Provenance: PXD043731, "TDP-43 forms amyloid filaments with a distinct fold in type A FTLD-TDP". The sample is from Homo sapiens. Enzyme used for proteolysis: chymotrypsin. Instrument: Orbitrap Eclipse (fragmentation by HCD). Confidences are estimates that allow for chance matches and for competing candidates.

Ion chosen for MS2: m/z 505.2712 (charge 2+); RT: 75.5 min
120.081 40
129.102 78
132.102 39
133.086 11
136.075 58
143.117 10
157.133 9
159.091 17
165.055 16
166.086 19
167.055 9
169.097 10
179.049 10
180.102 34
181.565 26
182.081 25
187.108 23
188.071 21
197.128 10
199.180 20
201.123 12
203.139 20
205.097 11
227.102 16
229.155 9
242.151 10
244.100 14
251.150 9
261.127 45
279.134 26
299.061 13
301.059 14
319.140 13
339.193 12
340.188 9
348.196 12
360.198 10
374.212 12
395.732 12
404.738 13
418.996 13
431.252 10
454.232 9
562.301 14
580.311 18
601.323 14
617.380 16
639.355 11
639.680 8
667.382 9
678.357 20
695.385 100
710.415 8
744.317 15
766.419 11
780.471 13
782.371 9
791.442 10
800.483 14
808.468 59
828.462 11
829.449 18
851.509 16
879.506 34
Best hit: VKFPELNY [90%]
PTMs: none
Elemental formula: C49H72N10O13
Error: -0.2 ppm
Explained intensity: 13%
Bonds covered: 3 of 7
Organism: Homo sapiens
Order not fixed by the main ion series: V1-K2, F3-E5, L6-N7
Assignments:
m/z 136.075: immonium Y
m/z 120.081: immonium F
m/z 182.081: y1
m/z 601.323: b5
m/z 828.462: b7
m/z 782.371: y6